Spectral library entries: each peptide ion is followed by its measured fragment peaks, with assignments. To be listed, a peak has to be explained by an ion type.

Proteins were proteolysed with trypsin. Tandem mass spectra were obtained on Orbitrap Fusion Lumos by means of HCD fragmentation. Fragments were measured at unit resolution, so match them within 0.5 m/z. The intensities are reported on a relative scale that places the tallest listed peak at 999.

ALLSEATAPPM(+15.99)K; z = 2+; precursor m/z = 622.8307
157.10	261	a2
185.14	302	b2
298.25	74	b3
385.32	34	b4
391.24	83	y3
470.29	42	y4-H2O
488.31	999	y4
489.29	208	y4 13C
559.34	159	y5
560.31	37	y5 13C
660.38	145	y6
661.38	44	y6 13C
731.45	195	y7
732.41	67	y7 13C
860.48	121	y8
861.48	40	y8 13C
929.49	39	y9-H2O
947.54	344	y9
948.48	141	y9 13C
1060.59	144	y10
1061.55	69	y10 13C
Posterior probability: 99%

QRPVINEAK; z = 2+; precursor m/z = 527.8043
200.21	60	y2-H2O
218.18	498	y2
268.19	160	b2-NH3
285.25	185	b2
329.22	118	y3-H2O
354.93	190	b6^2+
364.25	74	b3-H2O
419.39	329	b7^2+
461.30	121	y4
464.25	61	b4-NH3
481.37	156	b4
519.15	752	parent-H2O^2+
566.46	98	a5
574.40	67	y5
594.43	248	b5
595.40	83	b5 13C
691.44	59	b6-NH3
708.45	405	b6
709.40	186	b6 13C
770.53	270	y7
771.52	141	y7 13C
819.55	63	b7-H2O
820.50	111	b7-NH3
837.50	999	b7
838.51	503	b7 13C
880.55	177	a8
891.56	88	b8-NH3
908.55	533	b8
926.53	98	y8
Posterior probability: 99%